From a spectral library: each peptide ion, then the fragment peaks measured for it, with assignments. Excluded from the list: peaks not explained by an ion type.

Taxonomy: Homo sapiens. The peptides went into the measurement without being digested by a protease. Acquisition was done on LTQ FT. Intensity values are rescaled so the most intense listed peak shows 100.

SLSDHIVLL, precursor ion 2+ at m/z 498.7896
752.392;100 (b7+)
865.479;54 (b8+)
173.128;54 (a2+)
653.324;50 (b6+)
245.185;26 (y2+)
132.102;24 (y1+)
403.185;19 (b4+)
724.399;18 (a7+)
734.380;18 (b7-H2O+)
453.209;16 (internal-LSDH)
796.455;15 (y7+)
540.243;14 (b5+)
709.422;12 (y6+)
201.123;10 (b2+)
625.330;10 (a6+)
512.247;5 (a5+)
847.464;5 (b8-H2O+)
Certainty: almost certain

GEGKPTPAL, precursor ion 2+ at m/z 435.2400
570.287;100 (b6+)
738.376;92 (b8+)
683.408;91 (y7+)
132.102;52 (y1+)
159.076;47 (a2+)
300.191;45 (y3+)
667.340;35 (b7+)
649.329;31 (b7-H2O+)
187.071;31 (b2+)
720.367;28 (b8-H2O+)
186.123;25 (internal-GK)
552.272;23 (b6-H2O+)
169.097;19 (internal-PA)
367.197;18 (internal-PTPA)
498.292;15 (y5+)
384.224;15 (internal-GKPT)
141.102;10 (internal-PA-CO)
354.176;9 (b4-H2O+)
199.108;9 (internal-PT)
369.692;9 (b8++)
203.139;9 (y2+)
181.097;7 (internal-PT-H2O)
171.113;6 (internal-PT-CO)
244.092;4 (b3+)
283.177;4 (internal-GKP)
372.188;3 (b4+)
Certainty: almost certain

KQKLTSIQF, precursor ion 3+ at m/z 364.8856
120.081;100 (b2-H2O++)
166.086;39 (y1+)
173.128;14 (internal-SI-CO)
277.118;12 (y2-NH3+)
240.134;10 (b2-NH3+)
686.418;8 (b6+)
668.408;8 (b6-H2O+)
239.150;6 (b2-H2O+)
581.377;4 (b5-H2O+)
498.339;3 (b4+)
257.160;3 (b2+)
480.329;3 (b4-H2O+)
201.122;2 (internal-SI)
385.255;2 (b3+)
400.254;2 (b7++)
215.139;2 (internal-LT)
391.249;2 (b7-H2O++)
Certainty: almost certain

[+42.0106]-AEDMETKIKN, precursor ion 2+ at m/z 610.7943
1220.581;100 (prec+)
960.430;16 (b8+)
732.422;10 (y6+)
261.156;10 (y2+)
978.485;8 (y8+)
863.458;7 (y7+)
554.268;6 (y9++)
358.124;6 (b3+)
133.061;5 (y1+)
489.751;5 (y8++)
545.263;4 (y9-H2O++)
489.163;4 (b4+)
502.336;4 (y4+)
243.097;4 (b2+)
432.237;4 (y7++)
603.383;3 (y5+)
244.129;3 (y2-NH3+)
114.055;3 (b1+)
Certainty: almost certain

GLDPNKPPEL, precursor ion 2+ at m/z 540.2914
794.439;100 (y7+)
455.250;28 (y4+)
143.118;23 (a2+)
909.462;10 (y8+)
286.139;10 (b3+)
663.344;6 (internal-PNKPPE)
132.102;6 (y1+)
171.113;6 (b2+)
697.384;6 (y6+)
324.155;4 (internal-PPE)
340.197;4 (internal-PNK)
583.343;3 (y5+)
243.133;3 (y2-H2O+)
Certainty: almost certain